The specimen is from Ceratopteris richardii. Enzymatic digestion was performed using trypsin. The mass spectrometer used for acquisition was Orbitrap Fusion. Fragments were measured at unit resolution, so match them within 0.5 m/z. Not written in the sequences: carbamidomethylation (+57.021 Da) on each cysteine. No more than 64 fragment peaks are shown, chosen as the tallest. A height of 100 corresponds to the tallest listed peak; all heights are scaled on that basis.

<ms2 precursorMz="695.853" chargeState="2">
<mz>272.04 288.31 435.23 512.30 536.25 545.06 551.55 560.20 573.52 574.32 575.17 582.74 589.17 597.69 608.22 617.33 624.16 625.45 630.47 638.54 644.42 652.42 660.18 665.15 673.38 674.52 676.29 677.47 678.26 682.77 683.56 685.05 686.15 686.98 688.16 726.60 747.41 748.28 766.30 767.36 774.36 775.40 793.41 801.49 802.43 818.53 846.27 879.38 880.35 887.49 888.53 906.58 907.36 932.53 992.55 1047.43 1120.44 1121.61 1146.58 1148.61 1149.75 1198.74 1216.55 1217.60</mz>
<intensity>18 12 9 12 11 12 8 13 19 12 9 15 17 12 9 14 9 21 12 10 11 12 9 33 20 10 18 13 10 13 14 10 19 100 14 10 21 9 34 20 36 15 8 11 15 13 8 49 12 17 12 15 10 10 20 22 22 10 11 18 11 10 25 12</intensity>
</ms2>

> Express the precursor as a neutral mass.
By the relation M = (m/z − 1.00728) × 2, M is 1389.691 Da.

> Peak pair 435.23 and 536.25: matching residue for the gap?
Observed difference: 101.02. Matching residue: threonine (T). Residue mass: 101.05.

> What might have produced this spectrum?
GGGVQLLTETMER
ID confidence: near certain
Next best: none found

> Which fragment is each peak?
435.23,y3
512.30,b6
536.25,y4
608.22,b7-NH3
625.45,b7
665.15,y5
686.98,precursor-H2O^2
766.30,y6
767.36,y6+i
879.38,y7
880.35,y7+i
992.55,y8
1120.44,y9
1121.61,y9+i
1216.55,b12
1217.60,b12+i

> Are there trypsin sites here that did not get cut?
Zero.

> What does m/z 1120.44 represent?
The annotation at m/z 1120.44 is y9, which stands for the last 9 residues (QLLTETMER), charge 1+.

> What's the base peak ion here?
The signal at m/z 686.98 is annotated precursor-H2O^2: the whole peptide after loss of water.